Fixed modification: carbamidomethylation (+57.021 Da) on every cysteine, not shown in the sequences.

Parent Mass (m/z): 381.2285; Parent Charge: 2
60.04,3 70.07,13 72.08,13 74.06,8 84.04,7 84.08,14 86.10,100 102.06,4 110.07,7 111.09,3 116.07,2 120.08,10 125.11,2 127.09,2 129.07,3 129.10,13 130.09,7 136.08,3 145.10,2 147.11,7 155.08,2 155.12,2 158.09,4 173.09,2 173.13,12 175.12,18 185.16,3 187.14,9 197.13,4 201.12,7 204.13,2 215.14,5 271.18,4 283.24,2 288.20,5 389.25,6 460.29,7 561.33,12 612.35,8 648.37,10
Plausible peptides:
* LSTATLR (prob. 99%)
Molecular formula: C32H60N10O11 | Protein: 26S proteasome regulatory subunit RPN3 (G4LV41) | Observed mass: 760.442 Da | Residues the ladder does not order: none
Annotation: 60.04 imm(S); 74.06 imm(T); 86.10 imm(L/I); 145.10 int(TA-28); 155.08 int(TA-18); 158.09 y1-17; 173.09 int(TA); 173.13 a2; 175.12 y1; 187.14 int(TL-28); 197.13 int(TL-18); 201.12 b2; 215.14 int(TL); 271.18 y2-17; 288.20 y2; 389.25 y3; 460.29 y4; 561.33 y5; 648.37 y6

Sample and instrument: In terms of species, the sample is from Schistosoma mansoni. Experimental condition: material: male head; time: adult, 45 days after mouse infection; sex: male. Protease used: trypsin.